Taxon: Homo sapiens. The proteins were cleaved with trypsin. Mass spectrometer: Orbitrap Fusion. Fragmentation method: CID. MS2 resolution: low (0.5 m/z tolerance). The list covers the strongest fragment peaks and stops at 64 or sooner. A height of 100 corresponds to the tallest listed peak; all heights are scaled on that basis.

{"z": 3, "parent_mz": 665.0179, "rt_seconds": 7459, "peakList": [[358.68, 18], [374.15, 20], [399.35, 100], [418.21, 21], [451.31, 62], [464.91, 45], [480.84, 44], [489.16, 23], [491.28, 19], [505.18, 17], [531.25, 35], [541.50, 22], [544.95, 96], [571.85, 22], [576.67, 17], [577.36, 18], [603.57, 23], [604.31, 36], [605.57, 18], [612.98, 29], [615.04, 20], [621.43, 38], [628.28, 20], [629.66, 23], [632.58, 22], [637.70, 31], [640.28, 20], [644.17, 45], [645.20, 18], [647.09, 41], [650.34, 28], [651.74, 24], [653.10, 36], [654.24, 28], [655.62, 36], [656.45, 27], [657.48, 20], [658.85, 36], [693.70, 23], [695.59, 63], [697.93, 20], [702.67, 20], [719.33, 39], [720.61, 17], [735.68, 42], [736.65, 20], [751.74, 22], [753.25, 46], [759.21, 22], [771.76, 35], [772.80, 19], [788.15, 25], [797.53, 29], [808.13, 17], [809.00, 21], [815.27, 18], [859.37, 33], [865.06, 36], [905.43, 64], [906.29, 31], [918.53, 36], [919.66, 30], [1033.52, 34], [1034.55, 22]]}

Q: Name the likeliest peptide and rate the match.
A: [+304.2071]-ILEHYQWDLSAASR
Assignment confidence: almost certain
Other candidates: none

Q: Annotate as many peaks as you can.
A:
491.28  y5
604.31  y6
719.33  y7
905.43  y8
1033.52  y9
418.21  b1
797.53  b4
399.35  b4(2+)
480.84  b5(2+)
544.95  b6(2+)
637.70  b7(2+)
695.59  b8(2+)
906.29  y8 isotope
1034.55  y9 isotope